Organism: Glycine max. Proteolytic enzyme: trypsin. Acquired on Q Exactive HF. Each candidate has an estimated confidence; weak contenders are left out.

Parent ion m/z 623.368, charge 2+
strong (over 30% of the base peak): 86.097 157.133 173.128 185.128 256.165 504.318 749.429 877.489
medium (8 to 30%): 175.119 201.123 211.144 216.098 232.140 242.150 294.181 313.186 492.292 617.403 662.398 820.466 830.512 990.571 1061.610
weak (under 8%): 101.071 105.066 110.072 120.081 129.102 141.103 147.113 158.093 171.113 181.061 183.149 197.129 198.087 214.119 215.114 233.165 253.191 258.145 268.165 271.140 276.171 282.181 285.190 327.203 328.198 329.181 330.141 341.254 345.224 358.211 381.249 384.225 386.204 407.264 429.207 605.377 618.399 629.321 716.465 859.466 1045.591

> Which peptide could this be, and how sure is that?
SLSQNVIPLFK (confidence 90%)

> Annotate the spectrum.
y4	504.318
immonium L/I	86.097
a2	173.128
y2	294.181
b2	201.123
y5	617.403
y7	830.512
immonium F	120.081
internal SQN	330.141
internal PLF	358.211
internal SQNV	429.207
y1	147.113
immonium Q	101.071
y1-H2O	129.102
y6	716.465
internal NVI	327.203
y3	407.264
internal LSQ	329.181
y2-H2O	276.171
b6	629.321
Probable second peptide in the scan: ALALGASGIFIGR, 2+, precursor 623.37. Ions: y1 175.119, b2 185.128, y2 232.140, b3 256.165, y3 345.224, y4 492.292, y5 605.377, y6 662.398, y7 749.429, y8 820.466, y9 877.489, y10 990.571, y11 1061.610